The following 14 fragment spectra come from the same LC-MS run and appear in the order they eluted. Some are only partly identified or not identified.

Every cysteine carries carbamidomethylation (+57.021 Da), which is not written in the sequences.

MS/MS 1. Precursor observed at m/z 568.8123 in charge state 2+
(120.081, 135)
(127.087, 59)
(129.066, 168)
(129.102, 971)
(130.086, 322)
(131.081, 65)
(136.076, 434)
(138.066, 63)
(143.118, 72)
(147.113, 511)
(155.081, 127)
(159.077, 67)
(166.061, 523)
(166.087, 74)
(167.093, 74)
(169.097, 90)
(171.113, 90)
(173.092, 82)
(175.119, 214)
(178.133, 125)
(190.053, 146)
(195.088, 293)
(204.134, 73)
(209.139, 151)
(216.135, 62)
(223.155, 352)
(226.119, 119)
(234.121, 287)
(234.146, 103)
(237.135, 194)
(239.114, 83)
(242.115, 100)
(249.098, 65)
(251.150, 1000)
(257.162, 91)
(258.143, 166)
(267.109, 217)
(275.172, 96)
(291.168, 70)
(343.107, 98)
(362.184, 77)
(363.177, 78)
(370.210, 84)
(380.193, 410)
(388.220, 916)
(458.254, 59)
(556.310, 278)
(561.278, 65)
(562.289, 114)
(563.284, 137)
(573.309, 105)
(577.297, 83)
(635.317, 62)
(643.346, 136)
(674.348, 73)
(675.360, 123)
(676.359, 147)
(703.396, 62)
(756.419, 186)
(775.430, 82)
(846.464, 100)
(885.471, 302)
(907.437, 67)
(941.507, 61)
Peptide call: LHELSPAPGSK as its M+1 isotope, 0.99
Mods: none
Formula: C50H82N14O16
Matched intensity: 56%
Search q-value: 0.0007
Identified fragments: 127.087: int. PG-CO | 129.102: y1-H2O | 130.086: y1-NH3 | 147.113: y1 | 155.081: int. PG | 169.097: int. PA | 216.135: y2-H2O | 223.155: a2 | 226.119: int. APG | 234.146: y2 | 239.114: int. HE-CO | 242.115: int. PGS | 249.098: int. HE-H2O | 251.150: b2 | 267.109: int. HE | 291.168: y3 | 362.184: b3-H2O | 370.210: y4-H2O | 380.193: b3 | 388.220: y4 | 556.310: y6 | 643.346: y7 | 756.419: y8 | 885.471: y9

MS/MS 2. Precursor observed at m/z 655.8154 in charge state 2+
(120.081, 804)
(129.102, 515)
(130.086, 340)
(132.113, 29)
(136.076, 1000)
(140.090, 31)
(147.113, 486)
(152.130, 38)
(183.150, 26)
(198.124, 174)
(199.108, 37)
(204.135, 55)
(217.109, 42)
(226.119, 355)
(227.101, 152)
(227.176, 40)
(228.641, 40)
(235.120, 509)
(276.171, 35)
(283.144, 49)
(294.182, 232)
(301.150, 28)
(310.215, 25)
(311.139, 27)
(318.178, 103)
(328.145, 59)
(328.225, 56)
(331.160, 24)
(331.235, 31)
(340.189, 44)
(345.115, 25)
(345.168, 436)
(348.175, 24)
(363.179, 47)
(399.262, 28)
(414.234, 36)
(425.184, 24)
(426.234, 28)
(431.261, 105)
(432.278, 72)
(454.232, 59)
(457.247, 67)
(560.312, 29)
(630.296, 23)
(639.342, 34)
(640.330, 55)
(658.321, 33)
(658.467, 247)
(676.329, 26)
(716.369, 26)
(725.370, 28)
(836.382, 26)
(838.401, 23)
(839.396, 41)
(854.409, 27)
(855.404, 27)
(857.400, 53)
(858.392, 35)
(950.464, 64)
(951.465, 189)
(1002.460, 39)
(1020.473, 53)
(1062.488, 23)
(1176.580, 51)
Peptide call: HPQPETYYFK as its M+1 isotope, 0.95
Mods: none
Formula: C63H84N14O17
Matched intensity: 68%
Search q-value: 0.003
Identified fragments: 120.081: imm(F) | 129.102: y1-H2O | 130.086: y1-NH3 | 136.076: imm(Y) | 147.113: y1 | 198.124: int. PQ-CO | 217.109: b2-H2O | 226.119: int. PQ | 235.120: b2 | 276.171: y2-H2O | 283.144: int. YF-CO | 294.182: y2 | 311.139: int. YF | 345.168: b3-H2O | 363.179: b3 | 457.247: y3

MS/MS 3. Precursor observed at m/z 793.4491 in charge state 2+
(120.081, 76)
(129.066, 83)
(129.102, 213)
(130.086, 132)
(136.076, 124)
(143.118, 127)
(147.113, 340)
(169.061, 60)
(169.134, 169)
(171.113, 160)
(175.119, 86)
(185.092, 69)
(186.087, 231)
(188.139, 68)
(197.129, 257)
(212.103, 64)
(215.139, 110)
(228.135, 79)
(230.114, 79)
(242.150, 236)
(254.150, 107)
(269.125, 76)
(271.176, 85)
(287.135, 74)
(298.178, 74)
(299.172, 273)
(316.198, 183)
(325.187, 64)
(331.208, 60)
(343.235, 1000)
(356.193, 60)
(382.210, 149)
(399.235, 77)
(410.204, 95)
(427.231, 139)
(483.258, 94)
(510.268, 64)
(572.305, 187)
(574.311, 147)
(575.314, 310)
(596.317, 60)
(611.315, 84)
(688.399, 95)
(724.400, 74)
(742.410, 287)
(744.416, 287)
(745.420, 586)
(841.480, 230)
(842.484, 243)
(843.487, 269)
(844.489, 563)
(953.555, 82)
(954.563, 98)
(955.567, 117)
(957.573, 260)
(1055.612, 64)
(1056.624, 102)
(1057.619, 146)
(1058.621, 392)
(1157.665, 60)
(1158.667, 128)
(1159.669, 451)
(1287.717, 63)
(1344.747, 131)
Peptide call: AGLGQTTIVGIGGDPVK as its M+3 isotope, 0.99
Mods: none
Formula: C69H119N19O23
Matched intensity: 54%
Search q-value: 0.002
Identified fragments: 129.066: b2 | 129.102: y1-H2O | 130.086: y1-NH3 | 147.113: y1 | 228.135: int. GLG | 242.150: b3 | 269.125: int. GQT-H2O | 271.176: a4 | 287.135: int. GQT | 299.172: b4 | 343.235: y3 | 356.193: int. GLGQ | 399.235: a5 | 410.204: b5-NH3 | 427.231: b5 | 510.268: b6-H2O | 572.305: y6 | 611.315: b7-H2O | 724.400: b8-H2O | 742.410: b8 | 841.480: b9 | 842.484: b9 iso1 | 843.487: b9 iso2 | 844.489: b9 iso3 | 954.563: y10 | 955.567: y10 iso1 | 1055.612: y11 | 1056.624: y11 iso1 | 1057.619: y11 iso2 | 1058.621: y11 iso3

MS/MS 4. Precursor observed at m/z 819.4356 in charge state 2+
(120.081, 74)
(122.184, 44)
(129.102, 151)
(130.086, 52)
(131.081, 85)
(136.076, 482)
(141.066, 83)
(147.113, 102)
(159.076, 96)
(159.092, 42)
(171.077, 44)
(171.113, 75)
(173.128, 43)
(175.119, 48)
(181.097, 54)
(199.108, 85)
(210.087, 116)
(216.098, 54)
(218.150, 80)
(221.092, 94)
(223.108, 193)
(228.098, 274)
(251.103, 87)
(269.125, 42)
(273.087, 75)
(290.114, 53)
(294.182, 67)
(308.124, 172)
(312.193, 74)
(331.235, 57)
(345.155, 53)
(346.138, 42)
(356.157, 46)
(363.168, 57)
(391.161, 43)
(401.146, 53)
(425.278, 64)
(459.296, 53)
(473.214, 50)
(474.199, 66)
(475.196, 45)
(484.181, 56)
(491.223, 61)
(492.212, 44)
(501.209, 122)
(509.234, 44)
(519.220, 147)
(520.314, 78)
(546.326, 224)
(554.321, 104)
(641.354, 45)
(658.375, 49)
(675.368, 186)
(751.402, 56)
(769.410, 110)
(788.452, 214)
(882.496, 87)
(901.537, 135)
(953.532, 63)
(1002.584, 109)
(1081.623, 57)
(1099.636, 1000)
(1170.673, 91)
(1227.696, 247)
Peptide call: GTSYGAPTLLESQLAK as its M+2 isotope, 0.99
Mods: none
Formula: C72H118N18O25
Matched intensity: 75%
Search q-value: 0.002
Identified fragments: 129.102: y1-H2O | 130.086: y1-NH3 | 131.081: a2 | 136.076: imm(Y) | 141.066: b2-H2O | 147.113: y1 | 159.076: b2 | 171.113: int. PT-CO | 181.097: int. PT-H2O | 199.108: int. PT | 216.098: int. SQ | 218.150: y2 | 221.092: int. YG | 223.108: int. SY-CO | 228.098: b3-H2O | 251.103: int. SY | 290.114: int. SYG-H2O | 294.182: int. PTL-H2O | 308.124: int. SYG | 312.193: int. PTL | 331.235: y3 | 391.161: b4-H2O | 425.278: int. PTLL | 459.296: y4 | 519.220: b6-H2O | 546.326: y5 | 554.321: int. PTLLE | 641.354: int. PTLLES | 675.368: y6 | 788.452: y7 | 901.537: y8 | 1002.584: y9 | 1081.623: y10-H2O | 1099.636: y10 | 1170.673: y11 | 1227.696: y12

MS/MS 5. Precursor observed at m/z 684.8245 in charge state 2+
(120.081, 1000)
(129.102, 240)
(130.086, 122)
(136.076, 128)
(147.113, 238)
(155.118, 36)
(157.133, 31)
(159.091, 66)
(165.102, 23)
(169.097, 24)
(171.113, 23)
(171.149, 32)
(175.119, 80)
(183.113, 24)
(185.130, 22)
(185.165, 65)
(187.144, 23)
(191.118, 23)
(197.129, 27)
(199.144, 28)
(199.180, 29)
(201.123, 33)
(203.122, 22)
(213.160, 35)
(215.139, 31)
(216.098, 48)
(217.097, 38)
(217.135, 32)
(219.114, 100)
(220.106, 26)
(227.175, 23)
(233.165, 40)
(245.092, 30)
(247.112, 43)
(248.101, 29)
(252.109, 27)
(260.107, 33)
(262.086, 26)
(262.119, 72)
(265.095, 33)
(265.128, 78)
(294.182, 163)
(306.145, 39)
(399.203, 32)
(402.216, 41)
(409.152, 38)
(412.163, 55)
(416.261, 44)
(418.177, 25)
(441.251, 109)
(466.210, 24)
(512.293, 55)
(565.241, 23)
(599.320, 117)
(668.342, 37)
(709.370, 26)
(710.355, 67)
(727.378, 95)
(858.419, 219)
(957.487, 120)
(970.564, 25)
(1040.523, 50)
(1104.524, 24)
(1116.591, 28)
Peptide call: FNM(ox)VMQSAFFK as its M+3 isotope, 0.99
Mods: oxidation on M3
Formula: C63H92N14O16S2
Matched intensity: 69%
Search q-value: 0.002
Identified fragments: 120.081: imm(F) | 129.102: y1-H2O | 130.086: y1-NH3 | 147.113: y1 | 191.118: int. AF-CO | 216.098: int. QS | 219.114: int. AF | 245.092: b2-NH3 | 247.112: int. M(ox)V | 260.107: int. MQ | 262.086: int. NM(ox) | 262.119: b2 | 294.182: y2 | 306.145: int. SAF | 409.152: b3 | 418.177: int. MQSA | 441.251: y3 | 512.293: y4 | 599.320: y5 | 709.370: y6-H2O | 710.355: y6-NH3 | 727.378: y6 | 858.419: y7 | 957.487: y8 | 1040.523: y9-CH4SO | 1104.524: y9

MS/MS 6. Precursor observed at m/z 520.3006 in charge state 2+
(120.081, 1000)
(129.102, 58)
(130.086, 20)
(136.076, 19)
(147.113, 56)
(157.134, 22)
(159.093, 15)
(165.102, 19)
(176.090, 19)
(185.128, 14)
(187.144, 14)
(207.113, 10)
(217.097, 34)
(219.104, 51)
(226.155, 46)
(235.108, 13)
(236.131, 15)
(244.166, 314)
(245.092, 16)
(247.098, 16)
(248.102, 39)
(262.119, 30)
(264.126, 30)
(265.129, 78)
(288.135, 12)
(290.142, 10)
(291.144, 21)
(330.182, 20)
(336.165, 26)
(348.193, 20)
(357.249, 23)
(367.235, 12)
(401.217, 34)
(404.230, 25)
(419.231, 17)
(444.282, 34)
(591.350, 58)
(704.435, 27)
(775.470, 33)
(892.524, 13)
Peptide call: FNALFSLPK as its M+3 isotope, 0.99
Mods: none
Formula: C51H77N11O12
Matched intensity: 80%
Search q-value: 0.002
Identified fragments: 120.081: imm(F) | 129.102: y1-H2O | 130.086: y1-NH3 | 147.113: y1 | 157.134: int. AL-CO | 185.128: int. AL | 207.113: int. FS-CO | 217.097: int. FS-H2O | 226.155: y2-H2O | 235.108: int. FS | 244.166: y2 | 245.092: b2-NH3 | 262.119: b2 | 330.182: int. LFS-H2O | 348.193: int. LFS | 357.249: y3 | 419.231: int. ALFS | 444.282: y4 | 591.350: y5 | 704.435: y6 | 775.470: y7

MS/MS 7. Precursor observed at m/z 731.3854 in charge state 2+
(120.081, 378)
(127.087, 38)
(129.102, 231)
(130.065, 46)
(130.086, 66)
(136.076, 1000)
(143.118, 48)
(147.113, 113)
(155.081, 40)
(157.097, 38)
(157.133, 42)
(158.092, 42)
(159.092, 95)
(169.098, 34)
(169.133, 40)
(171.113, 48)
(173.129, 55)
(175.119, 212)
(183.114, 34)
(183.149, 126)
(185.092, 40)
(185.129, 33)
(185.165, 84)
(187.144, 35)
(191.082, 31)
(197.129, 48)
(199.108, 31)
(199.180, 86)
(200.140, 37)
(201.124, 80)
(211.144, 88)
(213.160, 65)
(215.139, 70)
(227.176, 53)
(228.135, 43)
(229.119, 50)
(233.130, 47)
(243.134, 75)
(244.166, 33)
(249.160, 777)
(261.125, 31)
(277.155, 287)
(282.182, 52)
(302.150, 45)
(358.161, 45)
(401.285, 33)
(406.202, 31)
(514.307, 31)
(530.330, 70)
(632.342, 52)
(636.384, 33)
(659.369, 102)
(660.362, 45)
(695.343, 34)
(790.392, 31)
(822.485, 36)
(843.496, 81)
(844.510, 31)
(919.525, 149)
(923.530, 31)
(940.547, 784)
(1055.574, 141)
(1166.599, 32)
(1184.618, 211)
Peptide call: YLEDPLAEEILR as its M+1 isotope, 0.70; or YLEDPLAEELLR as its M+1 isotope, 0.25
The I/L forms fit the peaks equally well.
Identified fragments under the best match: 136.076: imm(Y) | 157.133: int. LA-CO | 158.092: y1-NH3 | 175.119: y1 | 183.149: int. PL-CO | 185.129: int. LA | 199.180: int. IL-CO | 211.144: int. PL | 215.139: int. LE-CO | 227.176: int. IL | 243.134: int. LE | 249.160: a2 | 277.155: b2 | 282.182: int. PLA | 358.161: int. LED | 401.285: y3 | 530.330: y4 | 659.369: y5 | 843.496: y7 | 940.547: y8 | 1055.574: y9 | 1166.599: y10-H2O | 1184.618: y10

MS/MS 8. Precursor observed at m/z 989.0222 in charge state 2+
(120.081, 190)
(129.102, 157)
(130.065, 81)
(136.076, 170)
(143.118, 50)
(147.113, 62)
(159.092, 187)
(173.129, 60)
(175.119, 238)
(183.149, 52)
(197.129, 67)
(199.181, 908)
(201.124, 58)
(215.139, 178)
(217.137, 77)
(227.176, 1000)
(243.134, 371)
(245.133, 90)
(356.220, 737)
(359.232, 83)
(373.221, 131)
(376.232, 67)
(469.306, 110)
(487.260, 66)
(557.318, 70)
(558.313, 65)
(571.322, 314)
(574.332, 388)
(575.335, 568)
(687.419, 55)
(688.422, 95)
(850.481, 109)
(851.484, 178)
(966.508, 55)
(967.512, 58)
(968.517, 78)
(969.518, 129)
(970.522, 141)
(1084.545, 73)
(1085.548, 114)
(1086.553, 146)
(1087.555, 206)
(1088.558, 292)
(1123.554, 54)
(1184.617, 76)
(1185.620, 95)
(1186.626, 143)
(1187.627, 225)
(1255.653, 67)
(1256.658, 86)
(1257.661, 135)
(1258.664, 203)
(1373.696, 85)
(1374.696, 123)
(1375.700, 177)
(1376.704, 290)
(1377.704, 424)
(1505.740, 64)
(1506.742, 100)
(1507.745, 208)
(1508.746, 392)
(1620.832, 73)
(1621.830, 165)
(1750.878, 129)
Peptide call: ILELMQAVDDYIPTPTR as its M+2 isotope, 0.55; or anything else, 0.45
Identified fragments: 136.076: imm(Y) | 175.119: y1 | 199.181: a2 | 227.176: b2 | 356.220: b3 | 373.221: y3 | 469.306: b4 | 487.260: int. LELM | 571.322: y5 | 1375.700: y12 | 1376.704: y12 iso1 | 1377.704: y12 iso2 | 1506.742: y13 | 1507.745: y13 iso1 | 1508.746: y13 iso2

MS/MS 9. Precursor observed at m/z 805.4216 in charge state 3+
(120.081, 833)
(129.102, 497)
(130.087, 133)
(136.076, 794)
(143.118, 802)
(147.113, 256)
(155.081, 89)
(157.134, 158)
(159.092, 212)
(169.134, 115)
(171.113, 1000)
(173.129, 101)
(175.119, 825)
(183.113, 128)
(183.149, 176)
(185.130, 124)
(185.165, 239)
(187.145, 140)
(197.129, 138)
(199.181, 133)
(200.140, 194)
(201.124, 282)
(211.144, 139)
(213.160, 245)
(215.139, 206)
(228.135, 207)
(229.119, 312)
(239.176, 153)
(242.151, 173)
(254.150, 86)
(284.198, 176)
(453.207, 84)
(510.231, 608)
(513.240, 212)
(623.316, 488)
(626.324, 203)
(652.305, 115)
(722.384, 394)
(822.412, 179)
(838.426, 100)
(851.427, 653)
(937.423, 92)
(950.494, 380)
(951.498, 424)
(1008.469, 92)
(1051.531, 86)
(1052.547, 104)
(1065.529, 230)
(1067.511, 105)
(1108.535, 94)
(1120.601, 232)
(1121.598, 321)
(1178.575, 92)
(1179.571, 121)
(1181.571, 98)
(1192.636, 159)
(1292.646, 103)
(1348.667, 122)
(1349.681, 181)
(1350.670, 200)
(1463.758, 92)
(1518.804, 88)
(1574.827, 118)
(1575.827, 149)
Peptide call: VALTGQMHGPDLAGLVEVLGYDR as its M+3 isotope, 0.99
Mods: none
Formula: C106H171N29O33S
Matched intensity: 62%
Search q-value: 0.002
Identified fragments: 136.076: imm(Y) | 143.118: a2 | 155.081: int. GP | 157.134: int. AL-CO | 171.113: b2 | 175.119: y1 | 185.130: int. AL | 185.165: int. LV-CO | 187.145: int. LT-CO | 197.129: int. LT-H2O | 201.124: int. DL-CO | 213.160: int. LV | 215.139: int. LT | 229.119: int. DL | 242.151: int. LAG | 284.198: b3 | 453.207: y3 | 510.231: y4 | 623.316: y5 | 722.384: y6 | 838.426: b8 | 851.427: y7 | 950.494: y8 | 951.498: y8 iso1 | 1052.547: b21-H2O(2+) | 1120.601: y10 | 1121.598: y10 iso1 | 1348.667: b14 | 1349.681: b14 iso1

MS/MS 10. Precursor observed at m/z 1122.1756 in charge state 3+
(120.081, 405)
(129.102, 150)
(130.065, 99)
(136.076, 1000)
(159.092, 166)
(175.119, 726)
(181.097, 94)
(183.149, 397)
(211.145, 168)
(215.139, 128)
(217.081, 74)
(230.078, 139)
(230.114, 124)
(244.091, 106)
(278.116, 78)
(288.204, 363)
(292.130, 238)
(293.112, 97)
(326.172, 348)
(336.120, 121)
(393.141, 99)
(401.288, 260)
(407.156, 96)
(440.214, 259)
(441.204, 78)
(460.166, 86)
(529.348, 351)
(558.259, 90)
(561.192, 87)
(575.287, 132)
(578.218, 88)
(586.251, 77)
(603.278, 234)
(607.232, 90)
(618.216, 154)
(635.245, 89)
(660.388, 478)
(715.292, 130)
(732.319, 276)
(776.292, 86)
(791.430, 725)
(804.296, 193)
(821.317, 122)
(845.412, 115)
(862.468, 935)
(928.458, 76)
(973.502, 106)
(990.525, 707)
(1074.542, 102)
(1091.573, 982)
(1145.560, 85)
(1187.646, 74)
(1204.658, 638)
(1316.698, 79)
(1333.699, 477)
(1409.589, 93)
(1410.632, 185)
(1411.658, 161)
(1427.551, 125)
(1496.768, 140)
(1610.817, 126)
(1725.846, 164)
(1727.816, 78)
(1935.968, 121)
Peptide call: GDYQNGWDTDQFPIDNYELTQAMMQIIR as its M+2 isotope, 0.99
Mods: none
Formula: C147H216N38O49S2
Matched intensity: 86%
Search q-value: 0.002
Identified fragments: 120.081: imm(F) | 136.076: imm(Y) | 159.092: imm(W) | 175.119: y1 | 183.149: int. PI-CO | 211.145: int. PI | 215.139: int. LT | 217.081: int. DT | 230.078: int. DN | 230.114: int. TQ | 278.116: int. NY | 288.204: y2 | 292.130: int. YQ | 293.112: int. YE | 326.172: int. PID | 336.120: b3 | 393.141: int. DNY | 401.288: y3 | 407.156: int. DYQ | 440.214: int. PIDN | 460.166: int. DTDQ | 529.348: y4 | 561.192: b5-NH3 | 578.218: b5 | 603.278: int. PIDNY | 618.216: b6-NH3 | 635.245: b6 | 660.388: y5 | 732.319: int. PIDNYE | 791.430: y6 | 804.296: b7-NH3 | 821.317: b7 | 862.468: y7 | 973.502: y8-NH3 | 990.525: y8 | 1074.542: y9-NH3 | 1091.573: y9 | 1204.658: y10 | 1333.699: y11 | 1427.551: b12 | 1496.768: y12 | 1610.817: y13 | 1725.846: y14 | 1935.968: y16

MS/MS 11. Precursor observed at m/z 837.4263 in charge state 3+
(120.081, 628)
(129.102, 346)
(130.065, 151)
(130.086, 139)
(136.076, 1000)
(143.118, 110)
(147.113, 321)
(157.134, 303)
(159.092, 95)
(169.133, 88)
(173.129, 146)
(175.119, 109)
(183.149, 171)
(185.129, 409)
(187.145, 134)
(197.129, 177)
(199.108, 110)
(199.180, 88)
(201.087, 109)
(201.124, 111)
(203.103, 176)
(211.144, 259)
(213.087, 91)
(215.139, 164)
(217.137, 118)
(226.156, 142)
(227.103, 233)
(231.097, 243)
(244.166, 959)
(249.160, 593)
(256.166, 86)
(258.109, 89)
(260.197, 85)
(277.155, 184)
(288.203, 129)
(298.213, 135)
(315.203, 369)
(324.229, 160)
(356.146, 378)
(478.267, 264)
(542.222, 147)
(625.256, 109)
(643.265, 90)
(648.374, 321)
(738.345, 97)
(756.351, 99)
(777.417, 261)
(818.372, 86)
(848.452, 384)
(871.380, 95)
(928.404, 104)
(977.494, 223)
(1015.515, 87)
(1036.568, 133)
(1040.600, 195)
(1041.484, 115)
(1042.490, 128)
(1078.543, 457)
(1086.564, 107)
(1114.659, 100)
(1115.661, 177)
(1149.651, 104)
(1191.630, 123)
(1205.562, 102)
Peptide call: LYPEEWTLDGLITEAEGIYAPK as its M+2 isotope, 0.99
Mods: none
Formula: C117H174N24O37
Matched intensity: 62%
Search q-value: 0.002
Identified fragments: 129.102: y1-H2O | 130.086: y1-NH3 | 136.076: imm(Y) | 147.113: y1 | 159.092: imm(W) | 187.145: int. TL-CO | 197.129: int. TL-H2O | 199.108: int. PE-CO | 201.087: int. EA | 203.103: int. TE-CO | 213.087: int. TE-H2O | 215.139: int. TL | 226.156: y2-H2O | 227.103: int. PE | 231.097: int. TE | 244.166: y2 | 249.160: a2 | 258.109: int. AEG | 277.155: b2 | 315.203: y3 | 356.146: int. PEE | 478.267: y4 | 542.222: int. PEEW | 648.374: y6 | 777.417: y7 | 818.372: b6 | 848.452: y8 | 977.494: y9 | 1078.543: y10 | 1191.630: y11

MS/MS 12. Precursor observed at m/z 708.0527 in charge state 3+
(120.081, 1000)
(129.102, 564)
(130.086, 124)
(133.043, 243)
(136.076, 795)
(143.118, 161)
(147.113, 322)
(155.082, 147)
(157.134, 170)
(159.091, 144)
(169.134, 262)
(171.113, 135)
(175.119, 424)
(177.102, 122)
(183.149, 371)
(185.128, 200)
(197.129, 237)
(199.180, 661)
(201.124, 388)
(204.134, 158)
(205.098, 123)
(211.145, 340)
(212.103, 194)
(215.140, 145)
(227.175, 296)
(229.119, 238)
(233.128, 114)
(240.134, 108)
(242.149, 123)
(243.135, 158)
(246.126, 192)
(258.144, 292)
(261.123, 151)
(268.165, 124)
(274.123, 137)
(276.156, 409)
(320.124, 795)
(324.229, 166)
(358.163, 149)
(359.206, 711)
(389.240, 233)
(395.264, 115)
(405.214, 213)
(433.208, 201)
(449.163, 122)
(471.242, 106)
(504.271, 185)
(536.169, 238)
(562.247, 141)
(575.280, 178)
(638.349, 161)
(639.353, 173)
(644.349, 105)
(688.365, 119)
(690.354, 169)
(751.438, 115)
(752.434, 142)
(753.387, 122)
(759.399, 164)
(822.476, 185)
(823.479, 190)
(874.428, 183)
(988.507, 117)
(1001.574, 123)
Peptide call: no confident match

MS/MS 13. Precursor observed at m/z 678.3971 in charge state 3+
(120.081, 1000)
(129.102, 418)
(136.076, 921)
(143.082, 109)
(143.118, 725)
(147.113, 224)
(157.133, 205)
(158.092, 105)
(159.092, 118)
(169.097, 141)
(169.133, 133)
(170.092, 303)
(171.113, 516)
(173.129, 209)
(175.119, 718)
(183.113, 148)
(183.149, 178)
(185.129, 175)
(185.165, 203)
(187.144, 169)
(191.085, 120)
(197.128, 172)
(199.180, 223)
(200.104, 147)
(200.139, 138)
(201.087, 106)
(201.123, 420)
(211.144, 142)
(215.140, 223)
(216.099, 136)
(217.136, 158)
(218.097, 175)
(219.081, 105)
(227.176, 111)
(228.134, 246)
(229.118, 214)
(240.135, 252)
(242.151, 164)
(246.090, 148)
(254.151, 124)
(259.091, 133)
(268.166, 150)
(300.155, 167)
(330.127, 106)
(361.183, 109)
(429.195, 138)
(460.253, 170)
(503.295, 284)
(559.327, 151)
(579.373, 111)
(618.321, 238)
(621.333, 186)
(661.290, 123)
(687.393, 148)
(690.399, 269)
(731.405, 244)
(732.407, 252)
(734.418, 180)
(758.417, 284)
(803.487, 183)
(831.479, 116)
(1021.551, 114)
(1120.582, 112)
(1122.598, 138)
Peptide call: VGLTFSSAIPAAIISMAILR as its M+2 isotope, 0.50; or anything else, 0.50
Identified fragments: 120.081: imm(F) | 129.102: a2 | 158.092: y1-NH3 | 175.119: y1 | 690.399: y6 | 803.487: y7

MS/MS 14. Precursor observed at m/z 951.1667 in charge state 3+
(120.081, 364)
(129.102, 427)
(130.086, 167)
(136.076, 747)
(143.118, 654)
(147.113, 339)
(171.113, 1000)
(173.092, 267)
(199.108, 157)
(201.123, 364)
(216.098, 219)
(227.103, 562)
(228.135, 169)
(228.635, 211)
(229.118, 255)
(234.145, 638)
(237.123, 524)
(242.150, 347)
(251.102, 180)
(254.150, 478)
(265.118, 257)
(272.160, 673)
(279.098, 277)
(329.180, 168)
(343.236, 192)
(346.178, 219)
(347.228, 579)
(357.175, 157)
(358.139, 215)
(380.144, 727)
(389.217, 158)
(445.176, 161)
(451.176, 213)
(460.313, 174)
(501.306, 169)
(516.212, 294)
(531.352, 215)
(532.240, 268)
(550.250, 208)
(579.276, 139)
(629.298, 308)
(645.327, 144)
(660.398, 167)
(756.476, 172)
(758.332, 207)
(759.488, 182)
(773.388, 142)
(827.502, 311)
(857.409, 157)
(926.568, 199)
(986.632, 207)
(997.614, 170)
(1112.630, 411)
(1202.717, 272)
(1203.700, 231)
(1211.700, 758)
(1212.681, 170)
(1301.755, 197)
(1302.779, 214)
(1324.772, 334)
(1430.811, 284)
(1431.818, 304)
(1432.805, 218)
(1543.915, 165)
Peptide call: VATYDLQPEMSAIEVTDKVVEAILSK as its M+2 isotope, 0.98
Mods: none
Formula: C126H209N29O43S
Matched intensity: 50%
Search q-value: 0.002
Identified fragments: 129.102: y1-H2O | 130.086: y1-NH3 | 136.076: imm(Y) | 143.118: a2 | 147.113: y1 | 171.113: b2 | 234.145: y2 | 254.150: b3-H2O | 272.160: b3 | 347.228: y3 | 357.175: int. DLQ | 380.144: int. TYD | 445.176: int. PEMS | 460.313: y4 | 516.212: int. PEMSA | 531.352: y5 | 532.240: b5-H2O | 550.250: b5 | 629.298: int. PEMSAI | 645.327: b6-H2O | 660.398: y6 | 773.388: b7-H2O | 986.632: y9 | 1301.755: y12 | 1430.811: y13 | 1431.818: y13 iso1

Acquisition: Proteolysis was carried out with trypsin. Measured on Q Exactive HF (HCD).